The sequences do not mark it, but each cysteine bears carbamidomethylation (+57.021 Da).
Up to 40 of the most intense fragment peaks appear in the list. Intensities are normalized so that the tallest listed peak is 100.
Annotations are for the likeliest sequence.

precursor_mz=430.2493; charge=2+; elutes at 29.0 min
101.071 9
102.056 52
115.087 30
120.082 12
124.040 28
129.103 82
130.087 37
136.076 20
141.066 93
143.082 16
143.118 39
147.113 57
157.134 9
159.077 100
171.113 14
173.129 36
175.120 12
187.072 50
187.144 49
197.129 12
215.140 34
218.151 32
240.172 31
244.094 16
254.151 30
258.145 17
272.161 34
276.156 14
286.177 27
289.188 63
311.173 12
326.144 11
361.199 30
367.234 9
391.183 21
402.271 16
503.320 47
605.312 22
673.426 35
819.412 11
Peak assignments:
147.113: y1
218.151: y2
289.188: y3
402.271: y4
503.320: y5
673.426: y7
187.072: b2
244.094: b3
129.103: y1-18
130.087: y1-17
272.161: y3-17
159.077: a2
286.177: int TIA
102.056: imm E
Top hit: GEGITIAAK 99%
Formula: C37H66N10O13
Calculated mass: 858.4811 Da
Explained intensity: 51%
Protein match: CDP-diacylglycerol--glycerol-3-phosphate 3-phosphatidyltransferase (pgsA, A0AAE6M981)
Observed mass: 858.484 Da
Stretches of unproven order: G1-E2

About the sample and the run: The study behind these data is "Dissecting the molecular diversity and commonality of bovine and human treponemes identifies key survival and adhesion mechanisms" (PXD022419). For digestion, trypsin was used. Instrument: Q Exactive.